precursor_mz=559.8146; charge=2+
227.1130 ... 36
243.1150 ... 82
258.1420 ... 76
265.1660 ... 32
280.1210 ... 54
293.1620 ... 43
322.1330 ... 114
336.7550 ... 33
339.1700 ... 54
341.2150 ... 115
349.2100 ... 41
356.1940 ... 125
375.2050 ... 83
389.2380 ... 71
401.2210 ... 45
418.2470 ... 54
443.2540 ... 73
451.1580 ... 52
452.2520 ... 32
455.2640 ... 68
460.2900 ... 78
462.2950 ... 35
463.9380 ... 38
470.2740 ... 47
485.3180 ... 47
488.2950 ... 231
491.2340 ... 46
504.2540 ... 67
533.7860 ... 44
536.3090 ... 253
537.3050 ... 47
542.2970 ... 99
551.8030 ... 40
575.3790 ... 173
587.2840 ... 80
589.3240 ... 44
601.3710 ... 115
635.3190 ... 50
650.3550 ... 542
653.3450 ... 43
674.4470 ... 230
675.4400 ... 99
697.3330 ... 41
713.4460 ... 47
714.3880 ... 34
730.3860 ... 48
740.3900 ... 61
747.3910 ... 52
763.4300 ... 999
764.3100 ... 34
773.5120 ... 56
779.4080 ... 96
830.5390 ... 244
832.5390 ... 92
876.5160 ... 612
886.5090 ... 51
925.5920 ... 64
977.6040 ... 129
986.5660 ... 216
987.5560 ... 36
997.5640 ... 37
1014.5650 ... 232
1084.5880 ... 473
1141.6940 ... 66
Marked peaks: 389.2380 y3 +LEK | 536.3090 y4 +F | 650.3550 y5 +N | 763.4300 y6 +L | 876.5160 y7 +I | 356.1940 b3 +NQI | 730.3860 b6 +LNF | 258.1420 y2-18 | 986.5660 y8-18 | 987.5560 y8-17 | 339.1700 b3-17 | 452.2520 b4-17 | 341.2150 internal-ILN
Assignment: NQILNFLEK
Assignment confidence: 0.99
Also possible: n/a
PTMs: none
Formula: C51H83N13O15
Theoretical neutral mass: 1117.6132 Da
Intensity explained: 43%
Bonds covered: 5 of 8
Observed mass: 1117.615 Da
Likely co-fragmented peptide: AAFGVVLITTK, charge 2, m/z 560.34; its peaks: 349.2100 y3 | 674.4470 y6 | 773.5120 y7 | 977.6040 y9

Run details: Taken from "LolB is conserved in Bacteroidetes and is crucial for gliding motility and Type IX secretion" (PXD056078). The sample under study is from Flavobacterium johnsoniae. For digestion, trypsin was used. Instrument of acquisition: timsTOF Pro.